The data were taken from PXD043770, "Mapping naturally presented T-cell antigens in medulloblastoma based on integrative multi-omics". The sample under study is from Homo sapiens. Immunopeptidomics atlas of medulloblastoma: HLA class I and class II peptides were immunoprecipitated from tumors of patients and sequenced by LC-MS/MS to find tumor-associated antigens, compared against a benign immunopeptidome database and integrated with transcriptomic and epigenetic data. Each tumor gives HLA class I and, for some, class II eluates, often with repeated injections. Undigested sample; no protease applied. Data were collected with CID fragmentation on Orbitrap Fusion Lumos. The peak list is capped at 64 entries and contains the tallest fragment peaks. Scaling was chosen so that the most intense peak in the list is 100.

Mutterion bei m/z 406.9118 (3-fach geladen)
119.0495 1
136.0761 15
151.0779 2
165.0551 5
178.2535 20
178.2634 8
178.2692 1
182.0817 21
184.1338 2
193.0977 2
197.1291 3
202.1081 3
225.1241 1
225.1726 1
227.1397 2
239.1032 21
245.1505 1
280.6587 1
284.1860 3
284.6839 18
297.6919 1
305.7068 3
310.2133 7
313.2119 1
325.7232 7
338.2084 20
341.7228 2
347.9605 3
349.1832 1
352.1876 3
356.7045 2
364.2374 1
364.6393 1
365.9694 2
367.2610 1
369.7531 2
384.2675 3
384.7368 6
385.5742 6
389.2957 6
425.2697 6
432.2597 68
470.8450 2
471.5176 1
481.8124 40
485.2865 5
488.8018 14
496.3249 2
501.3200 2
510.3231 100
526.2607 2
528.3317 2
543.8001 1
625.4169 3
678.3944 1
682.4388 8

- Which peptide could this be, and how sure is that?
  EIIGKRGIIGY - 99%

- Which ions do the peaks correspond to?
  182.08 → y1
239.10 → y2
352.19 → y3
678.39 → y6
432.26 → y8++
488.80 → y9++
225.12 → b2-H2O
338.21 → b3-H2O
425.27 → b8-H2O++
481.81 → b9-H2O++
510.32 → b10-H2O++
136.08 → immonium Y

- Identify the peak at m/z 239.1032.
  Ion y2 is the peak at m/z 239.1032: the last 2 residues (GY), charge 1+.

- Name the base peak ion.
  That's b10-H2O++ at m/z 510.3231, in other words the first 10 residues (EIIGKRGIIG), charge 2+ after loss of water.